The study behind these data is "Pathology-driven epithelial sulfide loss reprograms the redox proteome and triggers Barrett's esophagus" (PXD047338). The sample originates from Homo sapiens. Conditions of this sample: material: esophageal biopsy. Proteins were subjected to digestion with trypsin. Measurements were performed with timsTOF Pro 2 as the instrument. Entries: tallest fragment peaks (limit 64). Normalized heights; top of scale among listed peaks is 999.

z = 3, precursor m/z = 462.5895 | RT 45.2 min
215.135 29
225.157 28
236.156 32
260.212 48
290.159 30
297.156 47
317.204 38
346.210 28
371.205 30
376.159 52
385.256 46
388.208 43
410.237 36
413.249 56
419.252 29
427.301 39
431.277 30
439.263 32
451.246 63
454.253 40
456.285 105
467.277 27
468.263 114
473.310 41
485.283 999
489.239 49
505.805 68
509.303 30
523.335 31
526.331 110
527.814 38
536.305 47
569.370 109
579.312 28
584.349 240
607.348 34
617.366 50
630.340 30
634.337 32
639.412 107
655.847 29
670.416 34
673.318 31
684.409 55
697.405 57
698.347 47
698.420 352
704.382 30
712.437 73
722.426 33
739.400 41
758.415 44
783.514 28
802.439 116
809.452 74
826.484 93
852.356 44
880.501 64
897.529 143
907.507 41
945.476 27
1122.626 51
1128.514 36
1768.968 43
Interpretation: DM(+15.99)LLANKVPAAAR (0.99)
Modifications: oxidation on M2; Chemical formula: C59H104N18O18S; Share of listed intensity explained: 46%; Observed mass: 1384.747 Da; Order not shown by the fragments: D1-L3, P9-R13
Fragment assignments:
371.205  y4-NH3
376.159  b3
413.249  internal ANKV
439.263  internal NKVP
451.246  b8++
468.263  y5-NH3
485.283  y5
489.239  b4
505.805  y10++
584.349  y6
712.437  y7
809.452  y8-NH3
826.484  y8
880.501  y9-NH3
897.529  y9